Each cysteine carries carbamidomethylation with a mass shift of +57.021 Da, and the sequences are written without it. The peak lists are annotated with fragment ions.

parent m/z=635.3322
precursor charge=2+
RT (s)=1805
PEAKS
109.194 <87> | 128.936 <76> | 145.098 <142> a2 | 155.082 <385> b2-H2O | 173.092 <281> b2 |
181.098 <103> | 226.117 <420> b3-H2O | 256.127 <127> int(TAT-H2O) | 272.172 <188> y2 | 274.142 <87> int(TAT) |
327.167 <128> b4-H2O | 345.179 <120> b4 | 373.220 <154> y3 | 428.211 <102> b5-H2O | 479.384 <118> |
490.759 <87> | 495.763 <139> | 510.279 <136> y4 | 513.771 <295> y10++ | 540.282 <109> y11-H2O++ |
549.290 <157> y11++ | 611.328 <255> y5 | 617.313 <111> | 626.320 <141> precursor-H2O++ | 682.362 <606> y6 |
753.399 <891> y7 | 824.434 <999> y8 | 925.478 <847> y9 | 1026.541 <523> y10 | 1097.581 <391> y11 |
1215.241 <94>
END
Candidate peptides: {"ATATTAAATHTPR": "near certain, 99%"}
Theoretical neutral mass: 1268.6473 Da; Bonds covered: 10 of 12; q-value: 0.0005; Protein: Succinate dehydrogenase [ubiquinone] iron-sulfur subunit, mitochondrial (SDH2, P21801); Position in protein: 20-32; Protein's organism: Saccharomyces cerevisiae; Precursor neutral mass: 1268.650 Da; Stretches of unproven order: A1-T2, P12-R13

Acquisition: Organism(s): Saccharomyces cerevisiae. Protease for the digest: trypsin. The instrument in this experiment was Orbitrap Exploris 480.